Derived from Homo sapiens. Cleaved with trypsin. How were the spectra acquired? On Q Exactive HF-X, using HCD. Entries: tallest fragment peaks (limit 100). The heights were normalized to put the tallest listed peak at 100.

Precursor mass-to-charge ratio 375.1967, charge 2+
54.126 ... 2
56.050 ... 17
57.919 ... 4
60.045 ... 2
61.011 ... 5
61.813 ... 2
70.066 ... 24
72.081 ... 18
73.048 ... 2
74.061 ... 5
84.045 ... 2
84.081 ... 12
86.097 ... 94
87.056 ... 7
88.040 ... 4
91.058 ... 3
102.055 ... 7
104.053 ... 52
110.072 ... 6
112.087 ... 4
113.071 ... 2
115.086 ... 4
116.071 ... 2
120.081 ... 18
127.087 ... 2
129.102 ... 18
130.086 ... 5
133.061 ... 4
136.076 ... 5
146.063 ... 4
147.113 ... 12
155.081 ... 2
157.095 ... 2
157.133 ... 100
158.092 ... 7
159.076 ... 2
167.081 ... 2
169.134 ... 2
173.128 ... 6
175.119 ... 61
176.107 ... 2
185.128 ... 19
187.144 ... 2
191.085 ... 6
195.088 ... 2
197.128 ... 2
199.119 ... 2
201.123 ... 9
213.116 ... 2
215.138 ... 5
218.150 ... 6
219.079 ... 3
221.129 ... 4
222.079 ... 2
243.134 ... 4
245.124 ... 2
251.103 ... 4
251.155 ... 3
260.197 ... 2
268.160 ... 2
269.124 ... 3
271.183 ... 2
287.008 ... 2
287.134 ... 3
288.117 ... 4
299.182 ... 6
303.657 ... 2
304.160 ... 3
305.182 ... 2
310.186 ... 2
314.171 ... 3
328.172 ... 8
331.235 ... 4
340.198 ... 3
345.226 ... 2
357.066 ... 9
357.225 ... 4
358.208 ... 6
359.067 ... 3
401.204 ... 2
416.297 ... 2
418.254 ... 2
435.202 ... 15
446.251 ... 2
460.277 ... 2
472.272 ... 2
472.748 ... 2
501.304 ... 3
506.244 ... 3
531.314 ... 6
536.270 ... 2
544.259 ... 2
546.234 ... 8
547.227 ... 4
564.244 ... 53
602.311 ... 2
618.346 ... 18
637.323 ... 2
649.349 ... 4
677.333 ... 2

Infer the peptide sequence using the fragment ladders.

A precursor at m/z 375.1967 with charge 2+ means a neutral mass of 748.379 Da.

Start at 19.018 (water plus a proton) and follow the y series from the C-terminus:
y1 147.113: +128.095 = K
y2 218.150: +71.037 = A
y3 331.235: +113.085 = L/I
y4 460.277: +129.042 = E
y5 531.314: +71.037 = A
y6 618.346: +87.032 = S
The gap from the last y ion to the whole peptide (MH+) is 131.04, which corresponds to M

Calculated mass 748.379 Da; matched peptide MSAELAK. Caveat: nothing in these steps tells L from I.

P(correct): 0.99
What each peak is: 60.045 imm. S; 84.045 imm. E-H2O; 84.081 imm. K-NH3; 86.097 imm. L/I; 102.055 imm. E; 104.053 imm. M; 129.102 y1-H2O; 130.086 y1-NH3; 147.113 y1; 191.085 a2; 201.123 y2-NH3; 218.150 y2; 219.079 b2; 288.117 internal-SAE; 314.171 internal-AEL; 331.235 y3; 401.204 internal-SAEL; 460.277 y4; 531.314 y5; 618.346 y6